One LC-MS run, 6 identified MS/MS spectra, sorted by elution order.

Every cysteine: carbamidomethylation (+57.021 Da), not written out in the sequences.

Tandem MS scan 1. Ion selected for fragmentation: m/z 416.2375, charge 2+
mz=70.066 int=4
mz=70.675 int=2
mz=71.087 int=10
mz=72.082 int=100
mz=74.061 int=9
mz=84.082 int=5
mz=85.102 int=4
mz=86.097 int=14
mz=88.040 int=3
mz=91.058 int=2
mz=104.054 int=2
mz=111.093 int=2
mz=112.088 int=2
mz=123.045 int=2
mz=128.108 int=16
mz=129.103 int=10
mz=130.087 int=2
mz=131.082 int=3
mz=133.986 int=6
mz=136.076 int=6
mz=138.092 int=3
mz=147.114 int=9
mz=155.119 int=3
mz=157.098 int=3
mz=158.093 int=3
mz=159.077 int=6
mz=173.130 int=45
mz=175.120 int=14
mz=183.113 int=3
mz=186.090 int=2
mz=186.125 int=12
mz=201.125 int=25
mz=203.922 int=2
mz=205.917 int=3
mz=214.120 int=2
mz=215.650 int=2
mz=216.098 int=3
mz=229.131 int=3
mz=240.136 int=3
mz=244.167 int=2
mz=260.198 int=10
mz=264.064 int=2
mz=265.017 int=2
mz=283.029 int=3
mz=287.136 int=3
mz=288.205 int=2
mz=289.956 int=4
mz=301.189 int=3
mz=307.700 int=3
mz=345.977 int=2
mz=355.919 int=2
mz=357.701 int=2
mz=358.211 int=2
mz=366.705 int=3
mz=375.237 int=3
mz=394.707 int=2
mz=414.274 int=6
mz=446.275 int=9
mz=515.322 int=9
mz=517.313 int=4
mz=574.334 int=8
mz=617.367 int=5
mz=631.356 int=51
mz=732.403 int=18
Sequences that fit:
- VTGGAASLR | 99%
Peak assignments: 175.12 [y1 +R], 288.21 [y2 +L], 375.24 [y3 +S], 446.28 [y4 +A], 517.31 [y5 +A], 574.33 [y6 +G], 631.36 [y7 +G], 732.40 [y8 +T], 366.71 [y8++], 201.13 [b2 +VT], 158.09 [y1-NH3], 358.21 [y3-NH3], 357.70 [y8-H2O++], 183.11 [b2-H2O], 240.14 [b3-H2O], 173.13 [a2], 131.08 [int(TG-CO)], 159.08 [int(TG)], 186.09 [int(GGA)], 216.10 [int(TGG)], 287.14 [int(TGGA)], 72.08 [Imm-V], 74.06 [Imm-T], 86.10 [Imm-L/I], 112.09 [Imm-R-NH3]

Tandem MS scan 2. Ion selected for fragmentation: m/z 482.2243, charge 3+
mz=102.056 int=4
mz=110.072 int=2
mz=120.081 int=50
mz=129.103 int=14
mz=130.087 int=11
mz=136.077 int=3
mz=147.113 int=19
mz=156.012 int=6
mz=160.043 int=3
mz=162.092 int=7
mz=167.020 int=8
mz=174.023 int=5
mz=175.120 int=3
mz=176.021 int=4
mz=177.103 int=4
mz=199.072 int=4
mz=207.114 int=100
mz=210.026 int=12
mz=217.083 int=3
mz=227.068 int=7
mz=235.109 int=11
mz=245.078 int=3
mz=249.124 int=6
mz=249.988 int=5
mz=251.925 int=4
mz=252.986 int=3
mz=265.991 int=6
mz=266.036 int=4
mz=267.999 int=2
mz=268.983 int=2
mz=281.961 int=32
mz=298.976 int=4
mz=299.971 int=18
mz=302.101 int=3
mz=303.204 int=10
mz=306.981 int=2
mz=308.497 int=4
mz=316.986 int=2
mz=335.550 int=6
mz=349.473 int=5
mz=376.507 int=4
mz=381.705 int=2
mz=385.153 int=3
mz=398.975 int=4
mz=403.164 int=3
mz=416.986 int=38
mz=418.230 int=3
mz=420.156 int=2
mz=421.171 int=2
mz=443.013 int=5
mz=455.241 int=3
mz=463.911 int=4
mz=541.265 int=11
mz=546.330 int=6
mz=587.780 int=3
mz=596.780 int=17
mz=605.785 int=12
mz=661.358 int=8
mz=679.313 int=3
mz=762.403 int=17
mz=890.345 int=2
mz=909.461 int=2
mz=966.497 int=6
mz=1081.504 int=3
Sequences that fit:
- SFEDGFTDKDGVK | 99%
Peak assignments: 147.11 [y1 +K], 303.20 [y3 +GV], 418.23 [y4 +D], 546.33 [y5 +K], 661.36 [y6 +D], 762.40 [y7 +T], 381.71 [y7++], 909.46 [y8 +F], 455.24 [y8++], 966.50 [y9 +G], 541.27 [y10++ +D], 605.79 [y11++ +E], 679.31 [y12++ +F], 235.11 [b2 +SF], 129.10 [y1-H2O], 130.09 [y1-NH3], 596.78 [y11-H2O++], 207.11 [a2], 199.07 [int(TD-H2O)], 217.08 [int(TD)], 227.07 [int(ED-H2O)], 245.08 [int(ED)], 249.12 [int(FT)], 302.10 [int(EDG)], 421.17 [int(DGFT)], 102.06 [Imm-E], 120.08 [Imm-F]

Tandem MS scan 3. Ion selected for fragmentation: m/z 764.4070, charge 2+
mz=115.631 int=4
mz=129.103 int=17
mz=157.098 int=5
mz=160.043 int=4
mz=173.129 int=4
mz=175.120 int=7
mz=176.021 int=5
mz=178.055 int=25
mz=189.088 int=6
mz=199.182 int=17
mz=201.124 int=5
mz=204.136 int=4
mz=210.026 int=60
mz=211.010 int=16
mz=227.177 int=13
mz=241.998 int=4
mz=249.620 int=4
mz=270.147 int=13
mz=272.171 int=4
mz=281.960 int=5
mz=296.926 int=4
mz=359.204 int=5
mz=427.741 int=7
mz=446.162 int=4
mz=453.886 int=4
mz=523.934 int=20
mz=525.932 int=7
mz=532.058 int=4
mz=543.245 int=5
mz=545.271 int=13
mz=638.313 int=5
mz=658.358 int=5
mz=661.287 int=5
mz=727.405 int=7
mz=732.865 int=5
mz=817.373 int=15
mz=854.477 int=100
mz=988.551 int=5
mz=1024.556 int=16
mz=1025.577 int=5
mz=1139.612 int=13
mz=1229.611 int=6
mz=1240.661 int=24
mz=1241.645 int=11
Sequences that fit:
- STVTDGLPVIGESPR | 99%
Peak assignments: 175.12 [y1 +R], 272.17 [y2 +P], 359.20 [y3 +S], 545.27 [y5 +GE], 658.36 [y6 +I], 854.48 [y8 +PV], 427.74 [y8++], 1139.61 [y11 +DGL], 1240.66 [y12 +T], 189.09 [b2 +ST], 270.15 [b3-H2O], 543.25 [b6-H2O]

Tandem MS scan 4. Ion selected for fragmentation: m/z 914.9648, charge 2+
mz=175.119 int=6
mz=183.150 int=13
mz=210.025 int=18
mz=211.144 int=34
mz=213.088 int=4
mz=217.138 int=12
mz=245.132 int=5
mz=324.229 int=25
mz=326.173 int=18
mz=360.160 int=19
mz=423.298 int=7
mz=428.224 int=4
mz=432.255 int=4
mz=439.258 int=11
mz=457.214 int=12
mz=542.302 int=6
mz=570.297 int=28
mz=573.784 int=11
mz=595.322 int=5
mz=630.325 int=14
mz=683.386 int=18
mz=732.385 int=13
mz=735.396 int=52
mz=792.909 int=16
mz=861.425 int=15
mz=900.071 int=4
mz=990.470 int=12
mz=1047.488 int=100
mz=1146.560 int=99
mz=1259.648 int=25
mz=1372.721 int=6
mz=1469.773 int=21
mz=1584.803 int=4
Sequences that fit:
- MLDPLIVGEEHYSVAR | 99%
Peak assignments: 175.12 [y1 +R], 432.26 [y4 +SVA], 595.32 [y5 +Y], 732.39 [y6 +H], 861.43 [y7 +E], 990.47 [y8 +E], 1047.49 [y9 +G], 1146.56 [y10 +V], 573.78 [y10++], 1259.65 [y11 +I], 630.33 [y11++], 1372.72 [y12 +L], 1469.77 [y13 +P], 735.40 [y13++], 1584.80 [y14 +D], 792.91 [y14++], 245.13 [b2 +ML], 360.16 [b3 +D], 457.21 [b4 +P], 570.30 [b5 +L], 683.39 [b6 +I], 217.14 [a2], 542.30 [a5], 183.15 [int(PL-CO)], 211.14 [int(PL)], 213.09 [int(DP)], 324.23 [int(PLI)], 326.17 [int(LDP)], 423.30 [int(PLIV)], 439.26 [int(LDPL)]

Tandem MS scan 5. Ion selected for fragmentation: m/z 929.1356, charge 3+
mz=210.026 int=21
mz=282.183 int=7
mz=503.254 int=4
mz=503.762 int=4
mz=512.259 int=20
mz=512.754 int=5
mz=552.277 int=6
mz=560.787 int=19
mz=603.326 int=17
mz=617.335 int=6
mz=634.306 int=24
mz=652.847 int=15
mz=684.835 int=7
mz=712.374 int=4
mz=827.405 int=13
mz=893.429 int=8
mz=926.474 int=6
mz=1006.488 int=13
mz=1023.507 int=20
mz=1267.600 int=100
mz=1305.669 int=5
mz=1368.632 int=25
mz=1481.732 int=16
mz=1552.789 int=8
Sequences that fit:
- QVAMHVAATNPLALTPDEVDATHVER | 90%
Peak assignments: 712.37 [y6], 827.41 [y7 +D], 926.47 [y8 +V], 1267.60 [y11 +PDE], 634.31 [y11++], 1368.63 [y12 +T], 684.84 [y12++], 1481.73 [y13 +L], 1552.79 [y14 +A], 1023.51 [b10], 512.26 [b10++], 560.79 [b11++ +P], 617.34 [b12++ +L], 652.85 [b13++ +A], 1006.49 [b10-NH3], 503.25 [b10-H2O++], 552.28 [b11-NH3++], 282.18 [int(PLA)]

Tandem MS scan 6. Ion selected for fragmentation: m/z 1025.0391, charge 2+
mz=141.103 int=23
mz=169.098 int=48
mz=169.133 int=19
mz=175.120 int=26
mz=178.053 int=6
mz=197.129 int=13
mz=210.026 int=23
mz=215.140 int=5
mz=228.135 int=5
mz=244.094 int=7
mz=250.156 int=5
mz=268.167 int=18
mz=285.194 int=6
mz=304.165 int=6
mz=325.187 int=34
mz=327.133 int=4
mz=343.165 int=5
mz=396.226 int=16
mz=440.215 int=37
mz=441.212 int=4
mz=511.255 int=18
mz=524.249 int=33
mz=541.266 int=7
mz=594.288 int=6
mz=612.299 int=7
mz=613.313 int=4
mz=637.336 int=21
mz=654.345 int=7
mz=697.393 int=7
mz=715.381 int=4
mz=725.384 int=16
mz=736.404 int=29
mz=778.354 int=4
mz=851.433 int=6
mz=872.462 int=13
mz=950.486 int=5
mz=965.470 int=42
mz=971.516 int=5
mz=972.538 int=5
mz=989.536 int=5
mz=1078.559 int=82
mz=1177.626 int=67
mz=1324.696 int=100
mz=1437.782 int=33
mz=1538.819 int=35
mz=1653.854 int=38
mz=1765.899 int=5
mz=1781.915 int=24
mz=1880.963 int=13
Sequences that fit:
- APVQDTLFVLNDVLGYER | 99%
Peak assignments: 175.12 [y1 +R], 304.17 [y2 +E], 524.25 [y4 +GY], 637.34 [y5 +L], 736.40 [y6 +V], 851.43 [y7 +D], 965.47 [y8 +N], 1078.56 [y9 +L], 1177.63 [y10 +V], 1324.70 [y11 +F], 1437.78 [y12 +L], 1538.82 [y13 +T], 1653.85 [y14 +D], 1781.92 [y15 +Q], 1880.96 [y16 +V], 989.54 [y17++ +P], 169.10 [b2 +AP], 268.17 [b3 +V], 396.23 [b4 +Q], 511.26 [b5 +D], 612.30 [b6 +T], 725.38 [b7 +L], 872.46 [b8 +F], 971.52 [b9 +V], 654.35 [y11-NH3++], 250.16 [b3-H2O], 594.29 [b6-H2O], 141.10 [a2], 697.39 [a7], 169.13 [int(PV-CO)], 197.13 [int(PV)], 215.14 [int(TL)], 228.14 [int(VQ)], 244.09 [int(QD)], 325.19 [int(PVQ)], 343.17 [int(VQD)], 440.22 [int(PVQD)], 541.27 [int(PVQDT)]

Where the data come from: The protein sample was treated with trypsin for digestion. Instrument of acquisition: Q Exactive.